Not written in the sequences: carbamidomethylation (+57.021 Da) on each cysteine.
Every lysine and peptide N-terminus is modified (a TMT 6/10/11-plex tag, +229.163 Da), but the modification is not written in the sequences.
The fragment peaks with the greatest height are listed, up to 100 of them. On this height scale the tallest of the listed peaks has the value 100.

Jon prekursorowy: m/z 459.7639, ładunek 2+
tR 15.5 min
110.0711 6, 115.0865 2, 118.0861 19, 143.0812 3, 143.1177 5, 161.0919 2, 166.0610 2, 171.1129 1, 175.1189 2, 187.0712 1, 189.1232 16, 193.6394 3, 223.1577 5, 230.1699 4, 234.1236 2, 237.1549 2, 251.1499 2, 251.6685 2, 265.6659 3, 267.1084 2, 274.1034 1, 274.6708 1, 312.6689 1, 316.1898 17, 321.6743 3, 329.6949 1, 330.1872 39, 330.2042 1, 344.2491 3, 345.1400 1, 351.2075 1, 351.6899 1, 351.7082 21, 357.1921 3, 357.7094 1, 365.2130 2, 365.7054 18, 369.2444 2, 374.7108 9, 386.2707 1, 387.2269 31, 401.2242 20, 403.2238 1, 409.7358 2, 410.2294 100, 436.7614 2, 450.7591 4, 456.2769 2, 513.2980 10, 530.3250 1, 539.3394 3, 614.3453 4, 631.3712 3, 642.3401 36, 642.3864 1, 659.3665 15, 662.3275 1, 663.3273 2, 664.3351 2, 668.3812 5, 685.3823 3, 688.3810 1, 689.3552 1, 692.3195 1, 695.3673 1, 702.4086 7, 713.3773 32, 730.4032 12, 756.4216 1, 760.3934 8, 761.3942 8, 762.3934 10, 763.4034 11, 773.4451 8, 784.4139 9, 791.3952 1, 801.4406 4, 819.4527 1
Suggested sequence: RSGEAAV
How sure: almost certain
Monoisotopic mass: 917.5133 Da; Error: -0.1 ppm; Bond coverage: 5 of 6; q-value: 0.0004; Protein: ATP-dependent 6-phosphofructokinase, muscle type (Pfkm, P47857); Protein's organism: Mus musculus; Order not shown by the fragments: S2-G3
Explained peaks: [(115.0865, "int AA-CO"), (118.0861, "y1"), (143.0812, "int AA"), (171.1129, "y2-H2O"), (187.0712, "int GE"), (189.1232, "y2"), (230.1699, "cleaved tag"), (274.1034, "int SGE"), (321.6743, "b4-NH3 2+"), (330.1872, "b4 2+"), (345.1400, "int SGEA"), (357.1921, "b5-NH3 2+"), (365.7054, "b5 2+"), (386.2707, "b1"), (401.2242, "b6 2+"), (450.7591, "p-H2O 2+"), (456.2769, "b2-NH3"), (513.2980, "b3-NH3"), (530.3250, "b3"), (631.3712, "a4"), (642.3401, "b4-NH3"), (659.3665, "b4"), (702.4086, "a5"), (713.3773, "b5-NH3"), (730.4032, "b5"), (773.4451, "a6"), (784.4139, "b6-NH3"), (801.4406, "b6")]

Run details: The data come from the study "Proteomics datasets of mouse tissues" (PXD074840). Taxon: Mus musculus. The peptides result from digestion with trypsin. Recorded with HCD fragmentation (instrument: Orbitrap Exploris 240).